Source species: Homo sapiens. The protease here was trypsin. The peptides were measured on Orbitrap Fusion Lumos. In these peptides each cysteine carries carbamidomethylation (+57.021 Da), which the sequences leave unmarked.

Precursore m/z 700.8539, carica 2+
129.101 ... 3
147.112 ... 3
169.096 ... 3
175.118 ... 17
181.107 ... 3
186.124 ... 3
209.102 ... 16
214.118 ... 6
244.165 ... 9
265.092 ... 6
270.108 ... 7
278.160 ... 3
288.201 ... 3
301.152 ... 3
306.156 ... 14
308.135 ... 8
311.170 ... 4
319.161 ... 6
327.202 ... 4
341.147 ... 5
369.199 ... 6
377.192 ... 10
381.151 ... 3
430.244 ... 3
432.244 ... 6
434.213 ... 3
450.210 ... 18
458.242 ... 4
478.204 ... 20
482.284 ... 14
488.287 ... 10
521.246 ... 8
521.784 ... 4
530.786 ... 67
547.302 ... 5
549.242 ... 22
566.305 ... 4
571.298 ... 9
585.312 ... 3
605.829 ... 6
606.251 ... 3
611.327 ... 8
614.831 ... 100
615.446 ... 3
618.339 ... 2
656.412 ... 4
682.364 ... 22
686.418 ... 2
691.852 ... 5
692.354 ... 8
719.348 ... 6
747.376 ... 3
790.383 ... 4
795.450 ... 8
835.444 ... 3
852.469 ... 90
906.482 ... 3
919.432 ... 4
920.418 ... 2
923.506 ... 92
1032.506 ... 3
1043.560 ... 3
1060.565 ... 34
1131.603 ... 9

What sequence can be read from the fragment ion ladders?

A neutral mass of 1399.693 Da follows from the precursor at m/z 700.8539 with charge 2+.

y ions, from the C-terminus, starting at water plus a proton (19.018):
y1 175.118: +156.100 = R
y3 369.199: +194.081 = a gap consistent with G + H
y4 482.284: +113.085 = L/I
y5 611.327: +129.043 = E
y6 682.364: +71.037 = A
y7 795.450: +113.086 = L/I
y8 852.469: +57.019 = G
y9 923.506: +71.037 = A
y10 1060.565: +137.059 = H
y11 1131.603: +71.038 = A
Remaining mass between the last y ion and MH+: 269.10 = a gap, not read here

Take a proton (1.007) as the start and read the b series from the N-terminus:
b(n) 270.108: +269.101 = a gap, not read here
b(n) 341.147: +71.039 = A
b(n) 478.204: +137.057 = H
b(n) 549.242: +71.038 = A
b(n) 719.348: +170.106 = a gap consistent with A + V, or G + L/I
b(n) 790.383: +71.035 = A
b(n) 919.432: +129.049 = E
b(n) 1032.506: +113.074 = L/I
Spacing between the final b ion and MH+ minus water: 350.18 = a gap, not read here

From these steps alone: (269.101 Da)AHAGLAEL(194.081 Da)R. Each L may be isoleucine.

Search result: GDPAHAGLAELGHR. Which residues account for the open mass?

269.101: GDP, 269.101 by calculation
194.081: GH, 194.080 by calculation
Peptide mass: 1399.696 Da (calculated).

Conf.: confident, 99%
Annotated peaks: 175.12 is y1, 369.20 is y3, 482.28 is y4, 611.33 is y5, 682.36 is y6, 795.45 is y7, 852.47 is y8, 923.51 is y9, 1060.57 is y10, 530.79 is y10²⁺, 1131.60 is y11, 566.31 is y11²⁺, 614.83 is y12²⁺, 270.11 is b3, 341.15 is b4, 478.20 is b5, 549.24 is b6, 719.35 is b8, 790.38 is b9, 919.43 is b10, 1032.51 is b11, 835.44 is y8-NH3, 906.48 is y9-NH3, 521.78 is y10-H2O²⁺, 605.83 is y12-H2O²⁺, 450.21 is a5, 521.25 is a6, 691.85 is prec-H2O²⁺, 169.10 is int PA, 181.11 is int AH-CO, 209.10 is int AH, 306.16 is int PAH, 377.19 is int PAHA, 434.21 is int PAHAG, 547.30 is int PAHAGL, 692.35 is prec-H2O²⁺ iso1